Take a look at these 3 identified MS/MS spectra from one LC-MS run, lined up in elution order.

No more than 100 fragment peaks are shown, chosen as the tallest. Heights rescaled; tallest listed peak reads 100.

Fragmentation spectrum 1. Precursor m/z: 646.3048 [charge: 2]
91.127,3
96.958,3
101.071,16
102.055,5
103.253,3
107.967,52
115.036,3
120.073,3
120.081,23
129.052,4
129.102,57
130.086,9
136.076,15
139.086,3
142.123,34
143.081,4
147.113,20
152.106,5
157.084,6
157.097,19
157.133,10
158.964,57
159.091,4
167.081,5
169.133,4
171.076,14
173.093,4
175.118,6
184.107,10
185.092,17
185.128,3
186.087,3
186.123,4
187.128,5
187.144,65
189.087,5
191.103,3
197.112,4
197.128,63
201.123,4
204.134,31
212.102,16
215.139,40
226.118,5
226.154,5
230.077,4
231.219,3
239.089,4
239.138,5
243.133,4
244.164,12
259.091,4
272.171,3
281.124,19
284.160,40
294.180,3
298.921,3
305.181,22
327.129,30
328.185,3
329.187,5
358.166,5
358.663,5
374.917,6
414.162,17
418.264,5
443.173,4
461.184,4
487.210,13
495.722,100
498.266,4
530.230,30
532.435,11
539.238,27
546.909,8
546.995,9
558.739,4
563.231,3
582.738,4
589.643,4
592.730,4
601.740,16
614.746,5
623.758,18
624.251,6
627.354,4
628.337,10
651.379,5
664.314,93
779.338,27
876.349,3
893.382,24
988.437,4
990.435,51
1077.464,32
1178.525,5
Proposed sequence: ITSPNDPC[+45.9877]LTGK (probable, 90%)
Precursor neutral mass: 1290.595 Da
Fragment assignments: 129.102 [y1-H2O], 130.086 [y1-NH3], 147.113 [y1], 157.097 [int(SP-CO)], 167.081 [int(SP-H2O)], 171.076 [int(TS-H2O)], 184.107 [int(PN-CO)], 185.092 [int(SP)], 186.123 [y2-H2O], 187.144 [a2], 189.087 [int(TS)], 197.128 [b2-H2O], 204.134 [y2], 212.102 [int(PN)], 215.139 [b2], 230.077 [int(ND)], 284.160 [b3-H2O], 305.181 [y3], 327.129 [int(PND)], 414.162 [int(SPND)], 418.264 [y4], 461.184 [int(PC[+45.9877]LT)], 487.210 [y9-NH3(2+)], 495.722 [y9(2+)], 530.230 [y10-H2O(2+)], 539.238 [y10(2+)], 664.314 [y6], 779.338 [y7], 876.349 [y8-NH3], 893.382 [y8], 990.435 [y9], 1077.464 [y10], 1178.525 [y11]

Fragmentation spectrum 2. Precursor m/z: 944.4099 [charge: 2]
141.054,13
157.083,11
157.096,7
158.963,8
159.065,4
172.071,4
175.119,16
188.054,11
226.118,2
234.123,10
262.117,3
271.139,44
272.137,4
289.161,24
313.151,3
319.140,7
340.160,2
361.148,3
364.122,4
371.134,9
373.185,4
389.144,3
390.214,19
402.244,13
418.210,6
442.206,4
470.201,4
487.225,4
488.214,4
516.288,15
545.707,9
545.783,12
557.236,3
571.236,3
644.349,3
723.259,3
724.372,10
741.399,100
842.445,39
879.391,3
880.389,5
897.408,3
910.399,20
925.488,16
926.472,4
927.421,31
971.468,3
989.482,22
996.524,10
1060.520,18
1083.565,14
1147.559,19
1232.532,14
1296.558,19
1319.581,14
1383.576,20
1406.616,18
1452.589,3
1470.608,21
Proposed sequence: VGNFSSC[+45.9877]SAM[+15.9949]TPQNLNR (probable, 90%)
Precursor neutral mass: 1886.805 Da
Fragment assignments: 157.096 [b2], 172.071 [int(GN)], 175.119 [y1], 226.118 [int(PQ)], 234.123 [int(NF-CO)], 262.117 [int(NF)], 271.139 [b3], 272.137 [y2-NH3], 289.161 [y2], 319.140 [int(GNF)], 340.160 [int(PQN)], 390.214 [a4], 402.244 [y3], 418.210 [b4], 487.225 [b5-H2O], 488.214 [b5-NH3], 516.288 [y4], 644.349 [y5], 723.259 [b7-H2O], 724.372 [y6-NH3], 741.399 [y6], 842.445 [y7], 925.488 [y8-CH4SO], 971.468 [y8-H2O], 989.482 [y8], 996.524 [y9-CH4SO], 1060.520 [y9], 1147.559 [y10], 1296.558 [y11], 1319.581 [y12-CH4SO], 1383.576 [y12], 1406.616 [y13-CH4SO], 1452.589 [y13-H2O], 1470.608 [y13]

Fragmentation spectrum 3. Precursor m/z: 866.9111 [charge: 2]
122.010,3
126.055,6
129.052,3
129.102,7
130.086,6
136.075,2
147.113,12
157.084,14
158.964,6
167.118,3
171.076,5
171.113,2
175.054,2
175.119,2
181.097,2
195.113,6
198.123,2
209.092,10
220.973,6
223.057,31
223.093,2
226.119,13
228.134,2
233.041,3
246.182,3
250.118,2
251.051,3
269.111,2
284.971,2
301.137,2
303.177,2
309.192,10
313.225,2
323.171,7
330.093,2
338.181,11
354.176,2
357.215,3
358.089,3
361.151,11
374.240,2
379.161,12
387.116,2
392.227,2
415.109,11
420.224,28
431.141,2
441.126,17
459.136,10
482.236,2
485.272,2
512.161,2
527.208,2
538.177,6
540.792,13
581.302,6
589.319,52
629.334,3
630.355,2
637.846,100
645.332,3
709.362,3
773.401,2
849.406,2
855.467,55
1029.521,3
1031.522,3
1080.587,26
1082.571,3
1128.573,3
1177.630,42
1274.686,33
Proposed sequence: [-17.0265]-QPC[+45.9877]TPPPQPQQQQVK (probable, 90%)
Precursor neutral mass: 1731.808 Da
Fragment assignments: 129.102 [y1-H2O], 130.086 [y1-NH3], 147.113 [y1], 167.118 [int(PP-CO)], 181.097 [a2], 195.113 [int(PP)], 198.123 [int(PQ-CO)], 209.092 [b2], 223.057 [int(C[+45.9877]T-CO)], 226.119 [int(PQ)], 228.134 [int(QV)], 233.041 [int(C[+45.9877]T-H2O)], 246.182 [y2], 251.051 [int(C[+45.9877]T)], 323.171 [int(PPQ)], 330.093 [a3], 354.176 [int(QPQ)], 357.215 [y3-NH3], 358.089 [b3], 374.240 [y3], 420.224 [int(PPPQ)], 431.141 [a4], 441.126 [b4-H2O], 459.136 [b4], 482.236 [int(QPQQ)], 485.272 [y4-NH3], 538.177 [b5-H2O], 540.792 [y9(2+)], 589.319 [y10(2+)], 629.334 [y11-NH3(2+)], 630.355 [y5], 637.846 [y11(2+)], 645.332 [int(PPPQPQ)], 709.362 [int(PQQQQV)], 855.467 [y7], 1080.587 [y9], 1177.630 [y10], 1274.686 [y11]

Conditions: Digestion was done with trypsin. The mass spectrometer used was Q Exactive, with HCD as the fragmentation method.